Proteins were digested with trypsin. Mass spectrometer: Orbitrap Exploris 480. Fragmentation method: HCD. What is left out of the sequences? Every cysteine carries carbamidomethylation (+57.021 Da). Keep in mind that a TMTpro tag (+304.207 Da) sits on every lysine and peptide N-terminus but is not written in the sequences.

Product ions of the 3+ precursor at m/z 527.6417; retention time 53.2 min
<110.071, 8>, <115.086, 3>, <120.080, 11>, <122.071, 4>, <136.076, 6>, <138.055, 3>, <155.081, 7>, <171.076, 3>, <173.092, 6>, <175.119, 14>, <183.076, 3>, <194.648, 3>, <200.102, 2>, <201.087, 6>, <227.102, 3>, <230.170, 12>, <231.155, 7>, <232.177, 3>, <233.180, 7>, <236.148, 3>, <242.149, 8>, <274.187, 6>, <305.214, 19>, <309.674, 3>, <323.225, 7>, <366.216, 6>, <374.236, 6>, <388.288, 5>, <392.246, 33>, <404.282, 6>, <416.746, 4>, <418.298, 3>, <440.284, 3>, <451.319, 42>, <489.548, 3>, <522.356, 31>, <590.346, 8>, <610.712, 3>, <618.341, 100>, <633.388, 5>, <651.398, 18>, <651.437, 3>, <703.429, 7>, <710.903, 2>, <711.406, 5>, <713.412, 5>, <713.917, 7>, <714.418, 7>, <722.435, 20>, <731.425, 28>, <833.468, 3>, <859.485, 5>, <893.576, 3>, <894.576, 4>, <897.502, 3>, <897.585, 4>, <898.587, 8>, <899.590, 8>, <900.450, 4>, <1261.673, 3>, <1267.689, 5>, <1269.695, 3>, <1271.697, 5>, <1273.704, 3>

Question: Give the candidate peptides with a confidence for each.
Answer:
  SPELQAEAK, near certain

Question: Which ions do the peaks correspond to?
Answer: internal-AE-CO (173.092) | internal-AE-H2O (183.076) | internal-QA (200.102) | internal-AE (201.087) | internal-PE (227.102) | internal-LQ (242.149) | cleaved tag (305.214) | b1 (392.246) | y5-H2O++ (416.746) | y1 (451.319) | y2 (522.356) | a3 (590.346) | b3 (618.341) | y3-H2O (633.388) | y3 (651.398) | a4 (703.429) | b4-H2O (713.412) | y4 (722.435) | b4 (731.425) | y5-NH3 (833.468) | b5 (859.485)

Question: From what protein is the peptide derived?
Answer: Apolipoprotein A-II (APOA2, P02652), residues 54 to 62.